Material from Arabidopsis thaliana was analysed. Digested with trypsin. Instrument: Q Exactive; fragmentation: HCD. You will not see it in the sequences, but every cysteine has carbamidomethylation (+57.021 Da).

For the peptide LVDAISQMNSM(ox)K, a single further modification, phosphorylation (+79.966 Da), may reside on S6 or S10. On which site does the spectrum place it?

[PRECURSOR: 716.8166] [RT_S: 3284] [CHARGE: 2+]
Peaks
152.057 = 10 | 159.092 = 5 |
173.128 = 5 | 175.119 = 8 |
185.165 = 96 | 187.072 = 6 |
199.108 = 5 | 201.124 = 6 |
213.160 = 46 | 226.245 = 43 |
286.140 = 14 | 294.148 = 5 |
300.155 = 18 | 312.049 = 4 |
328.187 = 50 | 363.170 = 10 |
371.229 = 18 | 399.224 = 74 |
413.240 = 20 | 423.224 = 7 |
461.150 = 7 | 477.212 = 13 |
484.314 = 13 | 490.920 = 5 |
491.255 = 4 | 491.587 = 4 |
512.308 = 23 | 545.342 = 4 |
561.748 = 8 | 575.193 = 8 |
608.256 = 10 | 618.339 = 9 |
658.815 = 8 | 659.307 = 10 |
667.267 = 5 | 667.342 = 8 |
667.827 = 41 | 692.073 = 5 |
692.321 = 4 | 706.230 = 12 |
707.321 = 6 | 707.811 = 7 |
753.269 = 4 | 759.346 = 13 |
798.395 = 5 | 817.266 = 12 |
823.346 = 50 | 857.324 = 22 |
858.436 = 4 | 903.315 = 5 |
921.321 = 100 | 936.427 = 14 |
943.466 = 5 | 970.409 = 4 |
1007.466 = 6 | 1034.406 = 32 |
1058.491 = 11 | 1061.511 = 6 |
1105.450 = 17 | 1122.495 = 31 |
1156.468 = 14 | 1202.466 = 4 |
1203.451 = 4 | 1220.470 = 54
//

The modification is assigned to S10: LVDAISQMNS(ph)M(ox)K. Ion(s) y3 at 461.150, y4 at 575.193 and y5 at 706.230: match for S10, no match for S6.

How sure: 99%
Fragment matches: 294.148 -> y2, 461.150 -> y3, 575.193 -> y4, 706.230 -> y5, 921.321 -> y7, 1034.406 -> y8, 1105.450 -> y9, 1220.470 -> y10, 213.160 -> b2, 328.187 -> b3, 399.224 -> b4, 512.308 -> b5, 858.436 -> b8, 363.170 -> y3-H3PO4, 477.212 -> y4-H3PO4, 608.256 -> y5-H3PO4, 817.266 -> y6-NH3, 823.346 -> y7-H3PO4, 857.324 -> y7-CH4SO, 903.315 -> y7-H2O, 936.427 -> y8-H3PO4, 970.409 -> y8-CH4SO, 1007.466 -> y9-H3PO4, 1122.495 -> y10-H3PO4, 1156.468 -> y10-CH4SO, 1202.466 -> y10-H2O, 1203.451 -> y10-NH3, 561.748 -> y10-H3PO4 2+, 185.165 -> a2, 371.229 -> a4, 484.314 -> a5, 667.827 -> prec-H3PO4 2+, 707.811 -> prec-H2O 2+, 173.128 -> int IS-CO, 187.072 -> int DA, 201.124 -> int IS, 286.140 -> int VDA, 300.155 -> int DAI